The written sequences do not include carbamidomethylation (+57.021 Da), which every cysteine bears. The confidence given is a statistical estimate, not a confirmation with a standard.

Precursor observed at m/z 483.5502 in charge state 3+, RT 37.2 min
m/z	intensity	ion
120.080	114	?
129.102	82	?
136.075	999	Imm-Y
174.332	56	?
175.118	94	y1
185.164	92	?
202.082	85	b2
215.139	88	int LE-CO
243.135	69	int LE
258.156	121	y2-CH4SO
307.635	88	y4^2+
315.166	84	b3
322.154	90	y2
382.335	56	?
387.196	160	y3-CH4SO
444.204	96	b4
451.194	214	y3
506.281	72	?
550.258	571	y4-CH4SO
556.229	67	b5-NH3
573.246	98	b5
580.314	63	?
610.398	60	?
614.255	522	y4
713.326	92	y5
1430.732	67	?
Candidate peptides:
1. NSLEEYVYEM[Oxidation]R (prob. 99%)
Modified residues: oxidation on M10; Calculated monoisotopic mass: 1447.6289 Da; Precursor error: -0.1 ppm; Backbone bonds with an ion: 9 of 10; Protein match: Heat shock protein 110 (hsp-110, Q05036); Protein positions: 578-588; Species: Caenorhabditis elegans; Observed mass: 1447.629 Da

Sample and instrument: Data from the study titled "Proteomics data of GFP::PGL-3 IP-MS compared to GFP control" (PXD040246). Species: Caenorhabditis elegans. Sample details: material: embryos; treatment: heat stress (26 °C); extract: GFP-Trap immunoprecipitation. The digesting enzyme was trypsin. Instrument and fragmentation method: Orbitrap Exploris 480, HCD.